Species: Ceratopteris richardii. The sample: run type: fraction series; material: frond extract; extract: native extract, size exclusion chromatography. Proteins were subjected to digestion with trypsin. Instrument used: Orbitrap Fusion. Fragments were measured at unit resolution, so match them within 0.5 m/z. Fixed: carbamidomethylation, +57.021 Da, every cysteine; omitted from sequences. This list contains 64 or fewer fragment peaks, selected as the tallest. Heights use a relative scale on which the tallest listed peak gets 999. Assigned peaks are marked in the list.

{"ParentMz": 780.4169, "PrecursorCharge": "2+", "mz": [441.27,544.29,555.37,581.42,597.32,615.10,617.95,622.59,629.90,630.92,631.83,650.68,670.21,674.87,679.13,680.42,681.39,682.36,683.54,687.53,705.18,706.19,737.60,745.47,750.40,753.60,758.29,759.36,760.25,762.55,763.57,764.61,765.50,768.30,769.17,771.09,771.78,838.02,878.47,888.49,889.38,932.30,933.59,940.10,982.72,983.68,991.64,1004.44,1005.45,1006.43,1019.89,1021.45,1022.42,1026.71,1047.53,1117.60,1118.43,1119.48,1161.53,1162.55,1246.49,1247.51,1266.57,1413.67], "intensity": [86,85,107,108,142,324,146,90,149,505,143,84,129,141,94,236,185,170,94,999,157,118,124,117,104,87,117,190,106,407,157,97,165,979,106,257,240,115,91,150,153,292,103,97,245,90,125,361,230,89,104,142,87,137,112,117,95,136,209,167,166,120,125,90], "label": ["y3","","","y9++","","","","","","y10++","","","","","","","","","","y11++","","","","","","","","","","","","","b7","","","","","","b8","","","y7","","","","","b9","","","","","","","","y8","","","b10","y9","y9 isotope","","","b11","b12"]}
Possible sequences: {"ADIVNDHILQFFK": "99%"}
Mods: none
Elemental formula: C73H110N18O20
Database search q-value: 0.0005
Source protein: soluble epoxide hydrolase (KP509_38G056900, A0A8T2Q4W1)
Protein positions: 296-308
Order not shown by the fragments: A1-D2